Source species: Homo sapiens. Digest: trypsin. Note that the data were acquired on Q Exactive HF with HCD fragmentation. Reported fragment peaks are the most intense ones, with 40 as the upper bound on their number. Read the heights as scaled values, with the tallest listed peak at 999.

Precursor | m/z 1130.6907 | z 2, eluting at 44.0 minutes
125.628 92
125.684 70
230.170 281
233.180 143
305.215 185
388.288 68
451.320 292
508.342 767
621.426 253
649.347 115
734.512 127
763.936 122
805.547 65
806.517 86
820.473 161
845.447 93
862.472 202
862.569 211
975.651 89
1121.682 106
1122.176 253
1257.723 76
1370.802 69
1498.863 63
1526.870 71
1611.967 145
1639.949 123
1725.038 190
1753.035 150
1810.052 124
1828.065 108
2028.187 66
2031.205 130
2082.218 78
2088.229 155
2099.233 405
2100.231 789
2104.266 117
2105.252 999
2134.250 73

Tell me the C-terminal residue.
K, that is, lysine.

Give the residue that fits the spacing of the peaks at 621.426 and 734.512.
The gap amounts to 113.086; the matching residue is leucine or isoleucine (L/I) at residue mass 113.084.

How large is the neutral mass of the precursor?
The neutral mass is 2259.367 Da, from (m/z − 1.00728) × 2.

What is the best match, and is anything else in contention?
(tmtpro)-SQEGRPVQVIGALIGK(tmtpro) (confident, 99%)

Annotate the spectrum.
305.215 (tag ion), 451.320 (y(1)), 508.342 (y(2)), 621.426 (y(3)), 649.347 (b(3)), 734.512 (y(4)), 763.936 (b(12) 2+), 805.547 (y(5)), 806.517 (y(13) 2+), 820.473 (b(13) 2+), 845.447 (b(5)-NH3), 862.472 (b(5)), 862.569 (y(6)), 975.651 (y(7)), 1121.682 (parent-H2O 2+), 1122.176 (parent-NH3 2+), 1498.863 (a(12)), 1526.870 (b(12)), 1639.949 (b(13)), 1725.038 (a(14)), 1753.035 (b(14)), 1810.052 (b(15))

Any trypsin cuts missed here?
No missed sites.

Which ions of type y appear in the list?
y1, y2, y3, y4, y5, y6, y7 and y13.

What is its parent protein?
COP9 signalosome complex subunit 6 (COPS6, Q7L5N1), residues 60 to 75.